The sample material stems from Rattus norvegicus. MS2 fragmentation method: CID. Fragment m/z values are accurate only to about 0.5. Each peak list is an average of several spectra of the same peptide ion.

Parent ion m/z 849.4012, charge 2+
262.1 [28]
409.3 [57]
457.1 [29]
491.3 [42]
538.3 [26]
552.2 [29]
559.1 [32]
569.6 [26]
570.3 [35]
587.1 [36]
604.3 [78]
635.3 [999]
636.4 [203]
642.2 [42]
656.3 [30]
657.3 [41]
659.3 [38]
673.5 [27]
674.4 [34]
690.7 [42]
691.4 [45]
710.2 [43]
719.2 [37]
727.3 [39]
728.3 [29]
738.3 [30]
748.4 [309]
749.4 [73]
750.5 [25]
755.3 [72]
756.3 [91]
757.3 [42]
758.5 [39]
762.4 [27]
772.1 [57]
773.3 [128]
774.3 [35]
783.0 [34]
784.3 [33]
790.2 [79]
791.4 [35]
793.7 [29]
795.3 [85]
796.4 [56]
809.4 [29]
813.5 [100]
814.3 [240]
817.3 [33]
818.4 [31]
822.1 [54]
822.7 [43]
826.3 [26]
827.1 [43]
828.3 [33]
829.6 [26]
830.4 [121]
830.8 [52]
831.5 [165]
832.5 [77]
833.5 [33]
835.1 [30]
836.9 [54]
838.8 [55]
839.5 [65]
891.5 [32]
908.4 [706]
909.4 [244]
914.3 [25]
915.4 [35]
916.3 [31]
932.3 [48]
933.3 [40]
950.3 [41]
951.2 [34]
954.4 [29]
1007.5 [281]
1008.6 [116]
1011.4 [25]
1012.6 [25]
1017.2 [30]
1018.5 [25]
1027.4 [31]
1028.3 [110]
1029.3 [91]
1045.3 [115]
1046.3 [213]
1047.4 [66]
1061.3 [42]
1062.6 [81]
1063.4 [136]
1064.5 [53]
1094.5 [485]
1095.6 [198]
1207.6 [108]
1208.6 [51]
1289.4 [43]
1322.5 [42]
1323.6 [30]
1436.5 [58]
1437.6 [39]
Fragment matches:
409.3 → y3 +FSR
538.3 → y4 +E
635.3 → y5 +P
748.4 → y6 +L
908.4 → y7 +C(cam)
1007.5 → y8 +V
1094.5 → y9 +S
1207.6 → y10 +L
491.3 → b4
604.3 → b5 +L
691.4 → b6 +S
950.3 → b8 +VC(cam)
1063.4 → b9 +L
773.3 → b7-NH3
932.3 → b8-H2O
636.4 → y5 iso1
749.4 → y6 iso1
774.3 → b7-NH3 iso1
909.4 → y7 iso1
1008.6 → y8 iso1
1064.5 → b9 iso1
1095.6 → y9 iso1
1208.6 → y10 iso1
Sequence: FNNDLSVC(cam)LPEFSR
Reliability: 99%
Alternative assignments: -
Theoretical neutral mass: 1696.7879 Da; Matched intensity: 53%; Bonds covered: 8 of 13; Protein: Kynurenine 3-monooxygenase (Kmo, O88867); Order taken from the database: F1-D4, F12-R14